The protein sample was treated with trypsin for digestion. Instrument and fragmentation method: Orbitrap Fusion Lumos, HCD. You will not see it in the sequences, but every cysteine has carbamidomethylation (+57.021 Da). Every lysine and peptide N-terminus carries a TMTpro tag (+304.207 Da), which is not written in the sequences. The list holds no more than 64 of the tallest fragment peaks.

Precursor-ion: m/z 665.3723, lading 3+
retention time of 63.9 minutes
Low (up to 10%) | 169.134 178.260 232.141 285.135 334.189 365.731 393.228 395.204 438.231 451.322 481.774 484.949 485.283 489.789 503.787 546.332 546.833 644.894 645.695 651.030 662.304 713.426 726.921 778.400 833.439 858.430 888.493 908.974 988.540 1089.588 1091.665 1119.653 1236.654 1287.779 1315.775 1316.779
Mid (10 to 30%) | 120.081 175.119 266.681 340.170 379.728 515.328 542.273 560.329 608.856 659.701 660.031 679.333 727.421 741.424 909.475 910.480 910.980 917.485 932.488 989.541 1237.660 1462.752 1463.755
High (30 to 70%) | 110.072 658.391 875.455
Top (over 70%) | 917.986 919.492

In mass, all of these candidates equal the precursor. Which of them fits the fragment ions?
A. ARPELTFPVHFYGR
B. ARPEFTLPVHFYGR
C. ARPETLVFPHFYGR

Candidate B. Counting the matched b and y ions gives 20 for A, 22 for B and 14 for C.

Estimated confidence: very high, 99%
Matched peaks: 175.119: y1; 232.141: y2; 395.204: y3; 542.273: y4; 679.333: y5; 340.170: y5 2+; 778.400: y6; 875.455: y7; 438.231: y7 2+; 988.540: y8; 1089.588: y9; 1236.654: y10; 1462.752: y12; 266.681: b2 2+; 379.728: b4 2+; 503.787: b6 2+; 1119.653: b7; 560.329: b7 2+; 608.856: b8 2+; 1315.775: b9; 658.391: b9 2+; 726.921: b10 2+; 662.304: y5-NH3; 858.430: y7-NH3; 515.328: b2-NH3; 741.424: b4-NH3; 888.493: b5-NH3; 989.541: b6-NH3; 1287.779: a9; 659.701: p-NH3 3+; 285.135: internal-HF; 334.189: internal-PVH; 110.072: immonium H; 120.081: immonium F; 660.031: p-NH3 3+ isotope; 727.421: b10 2+ isotope; 1237.660: y10 isotope; 1316.779: b9 isotope; 1463.755: y12 isotope